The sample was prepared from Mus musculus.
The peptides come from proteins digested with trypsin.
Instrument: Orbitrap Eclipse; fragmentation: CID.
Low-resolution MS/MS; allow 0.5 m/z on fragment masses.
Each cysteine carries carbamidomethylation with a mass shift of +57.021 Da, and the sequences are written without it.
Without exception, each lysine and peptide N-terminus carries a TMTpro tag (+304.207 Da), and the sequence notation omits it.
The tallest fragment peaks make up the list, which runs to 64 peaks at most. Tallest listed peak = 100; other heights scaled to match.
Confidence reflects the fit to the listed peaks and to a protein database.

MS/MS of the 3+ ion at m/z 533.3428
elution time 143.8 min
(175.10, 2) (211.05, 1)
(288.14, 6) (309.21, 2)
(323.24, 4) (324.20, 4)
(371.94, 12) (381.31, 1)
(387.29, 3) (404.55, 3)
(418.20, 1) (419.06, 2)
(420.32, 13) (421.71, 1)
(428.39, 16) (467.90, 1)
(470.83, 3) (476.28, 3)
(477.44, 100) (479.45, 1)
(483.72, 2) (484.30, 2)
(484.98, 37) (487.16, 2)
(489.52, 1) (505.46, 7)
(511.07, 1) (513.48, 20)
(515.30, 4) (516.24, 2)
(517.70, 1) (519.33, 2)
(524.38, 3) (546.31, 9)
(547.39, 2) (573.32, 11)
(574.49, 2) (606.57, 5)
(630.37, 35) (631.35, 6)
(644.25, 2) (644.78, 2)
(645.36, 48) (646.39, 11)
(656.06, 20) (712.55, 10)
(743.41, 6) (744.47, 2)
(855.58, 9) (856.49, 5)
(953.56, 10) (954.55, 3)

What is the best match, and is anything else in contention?
LAGVPLIGWVLR
Estimated confidence: 0.99

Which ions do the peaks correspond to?
y2+ 288.14, y3+ 387.29, y4+ 573.32, y5+ 630.37, y6+ 743.41, y8+ 953.56, y8++ 477.44, b3+ 546.31, b4+ 645.36, b6+ 855.58, b6++ 428.39, b7++ 484.98, b8++ 513.48, b9++ 606.57, b10++ 656.06, b11++ 712.55, b5++ or y6++ 371.94, b3+ iso1 547.39, y4+ iso1 574.49, y5+ iso1 631.35, b4+ iso1 646.39, y6+ iso1 744.47, y8+ iso1 954.55